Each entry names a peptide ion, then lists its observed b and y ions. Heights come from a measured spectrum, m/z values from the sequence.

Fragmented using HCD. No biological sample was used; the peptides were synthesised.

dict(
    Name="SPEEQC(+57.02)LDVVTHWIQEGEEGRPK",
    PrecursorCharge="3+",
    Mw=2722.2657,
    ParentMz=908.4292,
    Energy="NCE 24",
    Mz=[185.092,244.166,314.135,443.177,571.236,664.833,698.314,715.373,731.266,733.363,772.395,783.887,791.354,833.421,847.896,882.955,901.437,911.925,940.469,959.378,976.446,997.010,1029.496,1069.478,1077.026,1141.055,1142.580,1205.576,1240.561,1270.098,1328.659,1395.621],
    i=[36,7,36,50,43,14,21,7,21,21,29,29,29,21,21,50,21,7,57,7,21,50,43,14,100,86,29,93,14,57,14,14],
    assignment=["b2","y2","b3","b4","b5","y11 2+","b12 2+","y6","b6","y12 2+","y7","y13 2+","b13 2+","y14 2+","b14 2+","y15 2+","y8","b15 2+","y16 2+","b8","b16 2+","y17 2+","y9","b18 2+","y18 2+","y19 2+","y10","y20 2+","b21 2+","y21 2+","y11","b12"]
)

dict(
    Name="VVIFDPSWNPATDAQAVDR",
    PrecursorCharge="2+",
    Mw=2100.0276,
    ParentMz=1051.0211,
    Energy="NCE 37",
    Mz=[175.119,199.144,290.146,312.228,389.214,459.297,460.251,522.259,574.324,588.310,659.347,774.374,875.422,946.459,1043.512,1157.555,1343.634,1430.666,1527.719,1642.746,1789.814],
    i=[36,94,8,18,6,2,12,3,2,5,65,11,12,8,100,33,8,8,45,4,2],
    assignment=["y1","b2","y2","b3","y3","b4","y4","y10 2+","b5","y5","y6","y7","y8","y9","y10","y11","y12","y13","y14","y15","y16"]
)

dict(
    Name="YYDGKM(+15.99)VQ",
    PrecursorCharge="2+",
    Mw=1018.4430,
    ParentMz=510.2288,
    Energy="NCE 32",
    Mz=[147.076,246.145,327.134,393.180,442.161,521.275,578.297,627.277,693.324,774.313,856.387,873.381],
    i=[36,6,15,17,6,6,26,5,100,9,38,5],
    assignment=["y1","y2","b2","y3","b3","y4","y5","b5","y6","b6","y7","b7"]
)

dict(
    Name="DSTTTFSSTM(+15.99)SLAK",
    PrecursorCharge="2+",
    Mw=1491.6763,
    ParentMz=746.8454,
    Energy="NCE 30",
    Mz=[147.113,203.066,218.150,304.114,331.234,405.162,418.266,494.244,506.209,544.768,565.301,595.292,653.278,666.349,753.381,840.413,987.482,1088.529,1189.577,1290.625],
    i=[11,10,13,6,4,5,10,2,3,1,7,1,1,17,36,100,77,57,22,2],
    assignment=["y1","b2","y2","b3","y3","b4","y4","y9 2+","b5","y10 2+","y5","y11 2+","b6","y6","y7","y8","y9","y10","y11","y12"]
)

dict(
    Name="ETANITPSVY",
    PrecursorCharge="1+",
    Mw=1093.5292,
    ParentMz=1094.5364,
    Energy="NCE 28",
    Mz=[182.081,231.098,281.150,302.135,368.182,416.178,465.234,529.262,566.282,630.309,727.362,814.394,913.463],
    i=[2,3,11,2,4,18,100,24,38,32,2,2,4],
    assignment=["y1","b2","y2","b3","y3","b4","y4","b5","y5","b6","b7","b8","b9"]
)

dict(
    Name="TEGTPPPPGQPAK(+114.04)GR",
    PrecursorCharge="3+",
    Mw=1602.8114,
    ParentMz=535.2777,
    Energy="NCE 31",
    Mz=[175.119,231.098,232.140,288.119,321.688,389.167,462.754,474.278,486.219,511.281,545.315,559.807,583.272,608.333,642.368,680.325,687.368,770.427,827.448,834.399,924.501,962.458,1021.554,1118.607],
    i=[2,27,2,9,24,11,6,6,10,44,5,31,9,100,63,3,1,2,8,2,21,2,13,4],
    assignment=["y1","b2","y2","b3","y5 2+","b4","y8 2+","y3","b5","y9 2+","y4","y10 2+","b6","y11 2+","y5","b7","y13 2+","y6","y7","b9","y8","b10","y9","y10"]
)

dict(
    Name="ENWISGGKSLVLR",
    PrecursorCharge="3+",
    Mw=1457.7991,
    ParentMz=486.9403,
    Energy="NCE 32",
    Mz=[175.119,244.093,288.203,358.245,386.756,387.271,415.266,430.172,458.782,500.355,515.324,587.388,608.364,665.385,715.482,772.504,829.525,916.557,1029.641],
    i=[11,5,6,4,5,13,20,1,100,10,26,38,13,2,3,3,8,20,3],
    assignment=["y1","b2","y2","y6 2+","y7 2+","y3","y8 2+","b3","y9 2+","y4","y10 2+","y5","y11 2+","y12 2+","y6","y7","y8","y9","y10"]
)

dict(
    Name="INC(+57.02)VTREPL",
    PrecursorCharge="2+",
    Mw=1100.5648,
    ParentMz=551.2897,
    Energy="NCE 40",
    Mz=[132.102,228.134,229.155,388.165,514.298,615.346,714.414,744.382,873.425,874.445,988.488],
    i=[8,27,53,13,18,100,66,8,8,100,61],
    assignment=["y1","b2","y2","b3","y4","y5","y6","b6","b7","y7","y8"]
)

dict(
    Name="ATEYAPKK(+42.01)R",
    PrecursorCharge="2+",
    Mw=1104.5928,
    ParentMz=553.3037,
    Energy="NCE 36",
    Mz=[173.092,175.119,285.690,302.135,321.208,345.224,402.740,465.198,467.261,473.319,517.785,570.372,641.409,804.473,933.515,1034.563],
    i=[15,13,26,14,9,6,9,4,6,6,6,100,54,46,27,1],
    assignment=["b2","y1","y4 2+","b3","y5 2+","y2","y6 2+","b4","y7 2+","y3","y8 2+","y4","y5","y6","y7","y8"]
)

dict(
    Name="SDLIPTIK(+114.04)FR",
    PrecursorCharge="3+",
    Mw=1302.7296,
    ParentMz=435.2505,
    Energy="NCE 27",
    Mz=[175.119,203.066,282.666,316.150,322.187,339.208,389.732,429.234,438.259,494.801,526.287,564.325,565.316,627.335,677.409,778.457,875.510],
    i=[3,17,3,35,15,4,1,17,100,7,2,34,9,2,24,16,27],
    assignment=["y1","b2","y3 2+","b3","y2","y4 2+","y5 2+","b4","y6 2+","y7 2+","b5","y3","b9 2+","b6","y4","y5","y6"]
)

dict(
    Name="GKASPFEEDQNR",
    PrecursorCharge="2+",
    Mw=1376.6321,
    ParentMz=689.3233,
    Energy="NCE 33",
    Mz=[175.119,186.124,257.161,289.162,344.193,417.220,441.246,517.731,532.247,561.247,660.813,661.290,717.357,790.333,937.401,961.426,1034.454,1121.486,1192.523],
    i=[4,33,14,2,26,22,1,18,8,7,4,15,1,14,14,3,100,37,40],
    assignment=["y1","b2","b3","y2","b4","y3","b5","y8 2+","y4","y9 2+","y11 2+","y5","b7","y6","y7","b9","y8","y9","y10"]
)

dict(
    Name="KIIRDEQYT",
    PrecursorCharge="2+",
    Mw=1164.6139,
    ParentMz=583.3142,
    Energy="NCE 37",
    Mz=[120.066,242.186,283.129,378.224,442.253,511.371,626.398,755.441,811.358,883.500,924.442,1037.526,1046.563],
    i=[48,13,28,17,19,9,19,59,11,100,59,35,13],
    assignment=["y1","b2","y2","b6 2+","b7 2+","b4","b5","b6","y6","b7","y7","y8","b8"]
)

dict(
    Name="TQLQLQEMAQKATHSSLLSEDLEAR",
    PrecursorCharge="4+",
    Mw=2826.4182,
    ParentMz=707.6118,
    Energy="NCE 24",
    Mz=[230.114,246.156,343.198,375.199,471.256,488.283,584.340,594.965,595.643,603.310,632.660,670.354,678.841,699.365,706.016,732.352,748.702,780.721,786.397,818.416,819.384,828.931,829.083,841.441,861.430,866.778,892.961,909.464,928.479,932.468,948.486,1005.028,1045.552,1058.521,1132.584],
    i=[84,8,16,8,5,8,3,5,3,16,8,11,3,21,3,13,8,5,18,3,34,3,37,3,11,100,3,3,3,18,5,3,3,3,3],
    assignment=["b2","y2","b3","y3","b4","y4","b5","b16 3+","y16 3+","y5","b17 3+","b18 3+","y12 2+","b19 3+","y19 3+","y6","y20 3+","b21 3+","y21 3+","b22 3+","y7","y15 2+","y22 3+","b7","b23 3+","y23 3+","y16 2+","y24 3+","y17 2+","y8","b17 2+","b18 2+","y9","y19 2+","y10"]
)

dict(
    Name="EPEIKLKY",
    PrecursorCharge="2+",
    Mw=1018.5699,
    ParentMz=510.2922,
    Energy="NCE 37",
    Mz=[182.081,227.103,310.176,419.755,445.771,551.355,664.439,793.482,838.503],
    i=[100,16,72,8,17,45,23,13,13],
    assignment=["y1","b2","y2","b7 2+","y7 2+","y4","y5","y6","b7"]
)